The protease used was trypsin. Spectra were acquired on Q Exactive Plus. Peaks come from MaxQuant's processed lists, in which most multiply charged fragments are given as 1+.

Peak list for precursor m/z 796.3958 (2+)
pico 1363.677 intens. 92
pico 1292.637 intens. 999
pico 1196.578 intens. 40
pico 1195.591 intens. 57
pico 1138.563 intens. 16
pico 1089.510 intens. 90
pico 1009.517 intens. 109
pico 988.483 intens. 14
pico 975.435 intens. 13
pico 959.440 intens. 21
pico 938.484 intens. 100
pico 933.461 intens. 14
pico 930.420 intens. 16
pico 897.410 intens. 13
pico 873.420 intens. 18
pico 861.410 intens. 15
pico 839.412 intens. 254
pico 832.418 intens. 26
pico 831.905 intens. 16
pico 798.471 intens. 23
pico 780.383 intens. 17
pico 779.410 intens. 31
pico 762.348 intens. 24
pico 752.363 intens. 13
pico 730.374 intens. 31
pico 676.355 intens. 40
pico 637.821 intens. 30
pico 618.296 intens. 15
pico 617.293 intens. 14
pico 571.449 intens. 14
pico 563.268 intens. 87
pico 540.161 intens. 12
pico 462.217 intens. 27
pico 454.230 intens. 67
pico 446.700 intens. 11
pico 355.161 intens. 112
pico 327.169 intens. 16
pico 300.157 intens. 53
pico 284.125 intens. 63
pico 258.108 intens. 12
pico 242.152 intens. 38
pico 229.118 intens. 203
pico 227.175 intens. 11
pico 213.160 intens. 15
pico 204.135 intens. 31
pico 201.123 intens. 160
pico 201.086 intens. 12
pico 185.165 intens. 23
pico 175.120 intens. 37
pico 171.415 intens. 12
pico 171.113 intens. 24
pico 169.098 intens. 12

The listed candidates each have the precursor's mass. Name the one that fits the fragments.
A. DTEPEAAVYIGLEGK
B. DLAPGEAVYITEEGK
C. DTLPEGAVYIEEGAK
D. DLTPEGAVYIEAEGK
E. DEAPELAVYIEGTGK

B. Number of matched b and y ions: 2 for A, 14 for B, 0 for C, 3 for D and 1 for E.

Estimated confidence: 0.99
Peak assignments: internal AP = 169.10 | internal AV = 171.11 | internal EA = 201.09 | a2 = 201.12 | y2 = 204.14 | b2 = 229.12 | internal GEA = 258.11 | internal PGE = 284.13 | b3 = 300.16 | internal APGE = 355.16 | b5 = 454.23 | y4 = 462.22 | y5 = 563.27 | internal PGEAVY = 617.29 | y12-18^2 = 637.82 | y6 = 676.36 | y14-17^2 = 730.37 | y7 = 839.41 | y8 = 938.48 | y9 = 1009.52 | y10 = 1138.56 | y11 = 1195.59 | y12 = 1292.64 | y13 = 1363.68